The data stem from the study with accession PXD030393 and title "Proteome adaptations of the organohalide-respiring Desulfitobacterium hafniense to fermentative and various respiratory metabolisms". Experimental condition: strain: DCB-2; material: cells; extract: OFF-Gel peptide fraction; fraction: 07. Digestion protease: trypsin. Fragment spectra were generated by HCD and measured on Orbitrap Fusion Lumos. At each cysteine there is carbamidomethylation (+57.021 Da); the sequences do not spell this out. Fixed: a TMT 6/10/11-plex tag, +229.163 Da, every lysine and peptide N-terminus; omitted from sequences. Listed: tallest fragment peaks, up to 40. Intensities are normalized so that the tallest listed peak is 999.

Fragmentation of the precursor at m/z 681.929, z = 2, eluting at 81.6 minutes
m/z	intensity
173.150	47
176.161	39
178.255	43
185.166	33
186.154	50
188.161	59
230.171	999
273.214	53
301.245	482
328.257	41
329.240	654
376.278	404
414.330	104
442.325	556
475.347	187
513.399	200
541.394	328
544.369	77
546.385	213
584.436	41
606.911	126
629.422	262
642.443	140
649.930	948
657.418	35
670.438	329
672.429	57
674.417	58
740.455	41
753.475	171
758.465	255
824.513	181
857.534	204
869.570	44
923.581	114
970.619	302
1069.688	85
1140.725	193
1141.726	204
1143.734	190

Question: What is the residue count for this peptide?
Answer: The peptide is 8 residues long.

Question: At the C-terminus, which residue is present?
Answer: Lysine, i.e. K.

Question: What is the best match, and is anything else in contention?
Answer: VLVEM[Oxidation]AVK
How sure: 99%
Not ruled out: nothing close

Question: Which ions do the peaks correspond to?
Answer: intact tag (230.171), precursor-CH4SO++ (649.930), b1 (329.240), b2 (442.325), a1 (301.245), y1 (376.278), b4 (670.438), b3 (541.394), y7-CH4SO (970.619), y4-CH4SO (629.422), y5-CH4SO (758.465), y3 (546.385), y6-CH4SO (857.534), a3 (513.399), y2 (475.347), b6-CH4SO (824.513), b5-CH4SO (753.475), a4 (642.443), b7-CH4SO (923.581), a2 (414.330)

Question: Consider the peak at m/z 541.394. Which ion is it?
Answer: The peak at m/z 541.394 is assigned to b3, which represents the first 3 residues (VLV), charge 1+.

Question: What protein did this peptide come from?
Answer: Methyl-accepting chemotaxis sensory transducer (Dhaf_2177, B8FSK0), residues 166 to 173.

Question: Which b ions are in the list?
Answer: b1, b2, b3 and b4.